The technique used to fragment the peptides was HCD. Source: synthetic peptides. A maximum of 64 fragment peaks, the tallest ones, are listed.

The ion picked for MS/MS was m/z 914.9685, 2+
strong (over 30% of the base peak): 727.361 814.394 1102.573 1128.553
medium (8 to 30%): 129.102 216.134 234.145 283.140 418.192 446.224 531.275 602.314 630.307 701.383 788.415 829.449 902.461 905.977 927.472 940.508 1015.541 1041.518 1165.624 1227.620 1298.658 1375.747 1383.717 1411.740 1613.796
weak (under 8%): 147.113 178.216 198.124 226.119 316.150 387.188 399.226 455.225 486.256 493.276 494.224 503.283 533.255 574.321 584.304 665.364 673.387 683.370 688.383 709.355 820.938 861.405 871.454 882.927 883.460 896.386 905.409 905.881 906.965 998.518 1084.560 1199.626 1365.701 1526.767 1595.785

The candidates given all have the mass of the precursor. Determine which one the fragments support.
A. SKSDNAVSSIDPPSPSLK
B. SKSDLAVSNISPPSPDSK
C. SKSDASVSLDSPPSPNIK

Select B (SKSDLAVSNISPPSPDSK). Matched b and y ions by option: 7 for A, 28 for B and 7 for C.

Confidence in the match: secure
Annotation:
129.102	y1-H2O
147.113	y1
198.124	b2-H2O
216.134	b2
234.145	y2
316.150	internal SDL
387.188	internal SDLA
399.226	internal DLAV
418.192	b4
446.224	y4
494.224	internal PPSPD
531.275	b5
533.255	y5
574.321	a6
584.304	b6-H2O
602.314	b6
630.307	y6
673.387	a7
683.370	b7-H2O
701.383	b7
709.355	y7-H2O
727.361	y7
788.415	b8
814.394	y8
871.454	y17²⁺
902.461	b9
927.472	y9
998.518	b10-NH3
1015.541	b10
1041.518	y10
1084.560	b11-H2O
1102.573	b11
1128.553	y11
1199.626	b12
1227.620	y12
1298.658	y13
1365.701	b14-H2O
1383.717	b14
1411.740	y14
1526.767	y15
1595.785	b16
1613.796	y16
Probably co-isolated: ATPANPLPQPPKDGDAIK (2+), giving b5 455.225, y5 503.283, b7 665.364, y9 940.508, y11 1165.624